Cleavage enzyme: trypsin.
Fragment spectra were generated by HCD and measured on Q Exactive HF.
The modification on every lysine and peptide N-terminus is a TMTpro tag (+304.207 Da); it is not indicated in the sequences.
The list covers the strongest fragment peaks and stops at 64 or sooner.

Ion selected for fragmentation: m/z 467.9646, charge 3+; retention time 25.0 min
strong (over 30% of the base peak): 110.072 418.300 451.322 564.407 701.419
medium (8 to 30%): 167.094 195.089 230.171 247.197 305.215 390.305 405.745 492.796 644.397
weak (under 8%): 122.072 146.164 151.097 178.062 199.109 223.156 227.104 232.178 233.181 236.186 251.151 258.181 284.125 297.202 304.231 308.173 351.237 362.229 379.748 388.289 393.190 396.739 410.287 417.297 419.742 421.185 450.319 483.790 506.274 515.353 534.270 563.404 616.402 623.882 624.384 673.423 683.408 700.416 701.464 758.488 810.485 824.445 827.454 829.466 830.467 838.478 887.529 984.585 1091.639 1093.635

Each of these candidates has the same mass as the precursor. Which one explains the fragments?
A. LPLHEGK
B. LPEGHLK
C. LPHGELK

B = LPEGHLK.

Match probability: 0.99
Peaks accounted for:
- 110.072: immonium H
- 167.094: internal-GH-CO
- 195.089: internal-GH
- 199.109: internal-PE-CO
- 223.156: internal-HL-CO
- 227.104: internal-PE
- 251.151: internal-HL
- 284.125: internal-PEG
- 305.215: tag ion
- 308.173: internal-GHL
- 351.237: y3²⁺
- 379.748: y4²⁺
- 390.305: a1
- 418.300: b1
- 419.742: b5²⁺
- 421.185: internal-PEGH
- 451.322: y1
- 483.790: y6-H2O²⁺
- 492.796: y6²⁺
- 515.353: b2
- 534.270: internal-PEGHL
- 564.407: y2
- 616.402: a3
- 644.397: b3
- 673.423: a4
- 683.408: b4-H2O
- 701.419: b4
- 701.464: y3
- 758.488: y4
- 810.485: a5
- 838.478: b5
- 887.529: y5
- 984.585: y6